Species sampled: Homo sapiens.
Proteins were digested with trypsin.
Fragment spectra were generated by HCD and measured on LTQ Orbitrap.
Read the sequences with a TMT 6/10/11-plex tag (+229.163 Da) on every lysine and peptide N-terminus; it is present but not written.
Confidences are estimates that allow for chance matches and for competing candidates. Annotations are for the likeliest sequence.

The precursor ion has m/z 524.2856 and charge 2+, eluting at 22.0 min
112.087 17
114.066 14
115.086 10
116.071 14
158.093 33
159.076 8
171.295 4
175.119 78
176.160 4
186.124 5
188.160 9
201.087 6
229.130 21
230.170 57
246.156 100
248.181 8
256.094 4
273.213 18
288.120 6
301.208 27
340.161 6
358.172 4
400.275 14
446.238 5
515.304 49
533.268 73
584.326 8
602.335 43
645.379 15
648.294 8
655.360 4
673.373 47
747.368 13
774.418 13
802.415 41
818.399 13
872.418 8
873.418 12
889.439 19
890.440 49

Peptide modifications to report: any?
No modifications to list.

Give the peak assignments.
y1 = 175.119; y2 = 246.156; y4 = 446.238; y5 = 533.268; y6 = 648.294; y7 = 747.368; b1 = 301.208; b2 = 400.275; b3 = 515.304; b4 = 602.335; b5 = 673.373; b6 = 802.415; y1-NH3 = 158.093; y2-NH3 = 229.130; y3-NH3 = 358.172; b4-H2O = 584.326; b5-H2O = 655.360; a1 = 273.213; a5 = 645.379; a6 = 774.418; internal SA = 159.076; internal AE = 201.087; internal SAE = 288.120; Imm-R-NH3 = 112.087; cleaved tag = 230.170

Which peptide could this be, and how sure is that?
  AVDSAEAR (confidence 0.99)

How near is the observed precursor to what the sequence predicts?
The computed m/z is 524.2852; the error is therefore +0.7 ppm.

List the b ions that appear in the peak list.
b1, b2, b3, b4, b5 and b6.

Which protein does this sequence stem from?
Intraflagellar transport protein 27 homolog (IFT27, Q9BW83), residues 132 to 139.